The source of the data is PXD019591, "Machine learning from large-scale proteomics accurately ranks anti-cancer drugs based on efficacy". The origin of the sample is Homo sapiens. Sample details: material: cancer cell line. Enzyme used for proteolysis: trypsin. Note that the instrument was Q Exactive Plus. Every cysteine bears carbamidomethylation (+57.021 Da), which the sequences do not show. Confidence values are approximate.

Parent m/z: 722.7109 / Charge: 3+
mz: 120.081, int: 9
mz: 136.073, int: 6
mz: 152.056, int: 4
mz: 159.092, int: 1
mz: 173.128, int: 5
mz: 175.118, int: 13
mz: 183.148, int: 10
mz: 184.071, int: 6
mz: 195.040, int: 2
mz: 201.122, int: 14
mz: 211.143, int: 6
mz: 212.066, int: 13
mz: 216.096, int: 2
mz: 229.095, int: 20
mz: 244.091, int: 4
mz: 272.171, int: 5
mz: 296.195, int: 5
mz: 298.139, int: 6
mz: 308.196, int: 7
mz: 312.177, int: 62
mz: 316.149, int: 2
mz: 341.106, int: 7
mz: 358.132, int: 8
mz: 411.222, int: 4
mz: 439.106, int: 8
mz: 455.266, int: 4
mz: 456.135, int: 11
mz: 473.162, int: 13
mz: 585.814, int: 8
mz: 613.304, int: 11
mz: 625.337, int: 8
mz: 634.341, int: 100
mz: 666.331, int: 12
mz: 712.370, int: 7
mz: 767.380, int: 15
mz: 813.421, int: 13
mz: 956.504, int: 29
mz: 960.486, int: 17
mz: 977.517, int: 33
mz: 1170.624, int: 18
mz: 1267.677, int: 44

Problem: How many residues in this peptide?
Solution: Residues: 19.

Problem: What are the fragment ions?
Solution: 175.118 y1 +R | 312.177 y2 +H | 613.304 y5 +SVD | 712.370 y6 +V | 813.421 y7 +T | 960.486 y8 +F | 1170.624 y10 +PL | 585.814 y10++ | 1267.677 y11 +P | 634.341 y11++ | 229.095 b2 +NN | 358.132 b3 +E | 473.162 b4 +D | 625.337 y11-H2O++ | 212.066 b2-NH3 | 341.106 b3-NH3 | 456.135 b4-NH3 | 173.128 int. IS-CO | 183.148 int. IP-CO | 201.122 int. IS | 211.143 int. IP | 216.096 int. NE-CO | 244.091 int. NE | 298.139 int. DIS-H2O | 308.196 int. IPP | 316.149 int. DIS | 455.266 int. PPLF | 120.081 immonium F

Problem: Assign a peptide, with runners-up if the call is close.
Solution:
1. NNEDISIIPPLFTVSVDHR (near certain)

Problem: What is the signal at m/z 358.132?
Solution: m/z 358.132 is b3: the first 3 residues (NNE), charge 1+.

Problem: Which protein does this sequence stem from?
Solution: Translocon-associated protein subunit delta (SSR4, P51571), residues 121 to 139.